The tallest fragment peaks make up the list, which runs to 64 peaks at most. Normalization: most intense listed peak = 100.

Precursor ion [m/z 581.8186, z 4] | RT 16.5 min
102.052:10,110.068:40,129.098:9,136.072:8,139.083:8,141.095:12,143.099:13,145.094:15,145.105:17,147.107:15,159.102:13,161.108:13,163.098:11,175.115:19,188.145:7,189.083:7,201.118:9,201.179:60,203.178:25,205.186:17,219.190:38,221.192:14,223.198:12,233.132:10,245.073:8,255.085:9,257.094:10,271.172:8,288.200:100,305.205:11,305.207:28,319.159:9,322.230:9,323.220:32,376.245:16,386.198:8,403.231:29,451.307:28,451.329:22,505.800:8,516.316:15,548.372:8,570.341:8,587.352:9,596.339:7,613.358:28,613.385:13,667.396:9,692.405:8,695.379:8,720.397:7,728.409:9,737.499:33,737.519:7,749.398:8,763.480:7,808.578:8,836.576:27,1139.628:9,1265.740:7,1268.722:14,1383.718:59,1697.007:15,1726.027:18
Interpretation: [iTRAQ8plex]-K[iTRAQ8plex]GSEEEDITNPIN[Deamidated]LR 0.99
Modifications: an iTRAQ 8-plex tag on the N-terminus, an iTRAQ 8-plex tag on K1 and deamidation on N13
Formula: C85[13C]14H166N26[15N]2O35
Mass error: -1.2 ppm
Bond coverage: 7 of 14
Residues whose order the peaks leave open: G2-E4, E5-D7, I8-N10, L14-R15
Fragment ions: 271.172: y2-NH3 | 288.200: y2 | 386.198: y3-NH3 | 403.231: y3 | 505.800: b4++ | 516.316: y4 | 596.339: y5-NH3 | 613.358: y5 | 737.519: b1 | 1383.718: b7

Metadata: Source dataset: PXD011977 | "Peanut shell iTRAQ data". The specimen is from Arachis hypogaea. Conditions of this sample: run type: fraction series; material: shell; extract: high-pH reversed-phase peptide fraction; itraq channels: mixed treatment conditions. Digested with trypsin. MS used: TripleTOF 5600.